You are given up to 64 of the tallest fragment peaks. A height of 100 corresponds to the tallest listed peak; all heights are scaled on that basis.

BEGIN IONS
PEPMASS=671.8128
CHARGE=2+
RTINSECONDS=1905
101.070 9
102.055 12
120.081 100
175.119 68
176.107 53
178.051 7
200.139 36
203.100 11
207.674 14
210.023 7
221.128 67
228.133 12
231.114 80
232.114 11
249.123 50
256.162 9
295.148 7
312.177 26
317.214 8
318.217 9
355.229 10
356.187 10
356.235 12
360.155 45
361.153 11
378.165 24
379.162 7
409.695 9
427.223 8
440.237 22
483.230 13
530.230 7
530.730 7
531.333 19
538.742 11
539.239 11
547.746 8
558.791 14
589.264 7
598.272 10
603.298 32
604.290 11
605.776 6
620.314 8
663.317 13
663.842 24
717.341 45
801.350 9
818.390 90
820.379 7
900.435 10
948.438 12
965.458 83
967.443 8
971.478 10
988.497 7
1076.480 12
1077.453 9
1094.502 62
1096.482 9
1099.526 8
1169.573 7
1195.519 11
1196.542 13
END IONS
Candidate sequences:
* FTEFTNYQHR	almost certain
Modified residues: none; Mass error: +0.6 ppm; Intensity explained: 66%; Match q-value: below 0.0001; Protein match: UDP-galactopyranose mutase (RAM_01135, A0A9R0NQG3); Species: Amycolatopsis mediterranei
Assigned peaks: y1 at 175.119, y2 at 312.177, y3 at 440.237, y4 at 603.298, y5 at 717.341, y6 at 818.390, y6++ at 409.695, y7 at 965.458, y7++ at 483.230, y8 at 1094.502, y9++ at 598.272, b2 at 249.123, b3 at 378.165, y2-NH3 at 295.148, y7-NH3 at 948.438, y8-H2O at 1076.480, y8-NH3++ at 539.239, b2-H2O at 231.114, b3-H2O at 360.155, a2 at 221.128, int(TNY) at 379.162, imm. Q at 101.070, imm. E at 102.055, imm. F at 120.081

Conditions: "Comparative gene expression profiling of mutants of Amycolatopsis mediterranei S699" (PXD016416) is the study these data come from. The material is from Amycolatopsis mediterranei S699. Experimental condition: material: cells. The digestion used trypsin. Data were collected on Q Exactive.